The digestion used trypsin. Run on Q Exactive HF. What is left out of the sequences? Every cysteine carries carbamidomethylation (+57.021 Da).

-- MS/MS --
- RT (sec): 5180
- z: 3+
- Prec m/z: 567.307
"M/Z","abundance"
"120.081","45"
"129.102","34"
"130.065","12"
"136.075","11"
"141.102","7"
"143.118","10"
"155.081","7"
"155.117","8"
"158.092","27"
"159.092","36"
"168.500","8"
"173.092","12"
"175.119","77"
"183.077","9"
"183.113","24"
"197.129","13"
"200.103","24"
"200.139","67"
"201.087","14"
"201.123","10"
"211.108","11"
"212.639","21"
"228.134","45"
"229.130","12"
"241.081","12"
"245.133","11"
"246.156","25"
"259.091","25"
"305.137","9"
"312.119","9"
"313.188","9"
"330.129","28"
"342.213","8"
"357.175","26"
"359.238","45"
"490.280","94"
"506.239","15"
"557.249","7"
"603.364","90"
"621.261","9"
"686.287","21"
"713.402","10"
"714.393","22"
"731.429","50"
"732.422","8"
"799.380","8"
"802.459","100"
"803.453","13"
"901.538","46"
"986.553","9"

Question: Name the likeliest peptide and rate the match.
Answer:
  NLEAEEIVAQIMLAR (confidence 0.99)

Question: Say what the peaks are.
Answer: y1-NH3 (158.092), int(EA-CO) (173.092), y1 (175.119), int(EA-H2O) (183.077), int(AQ) (200.103), a2 (200.139), int(EA) (201.087), b2-NH3 (211.108), b2 (228.134), y2-NH3 (229.130), int(EE-H2O) (241.081), int(IM) (245.133), y2 (246.156), int(EE) (259.091), int(EAE-H2O) (312.119), int(AQI) (313.188), int(EAE) (330.129), y3-NH3 (342.213), b3 (357.175), y3 (359.238), y4 (490.280), b5 (557.249), y5 (603.364), b6 (686.287), y6-NH3 (714.393), y6 (731.429), b7 (799.380), y7 (802.459), y8 (901.538)

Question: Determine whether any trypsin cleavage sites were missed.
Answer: None.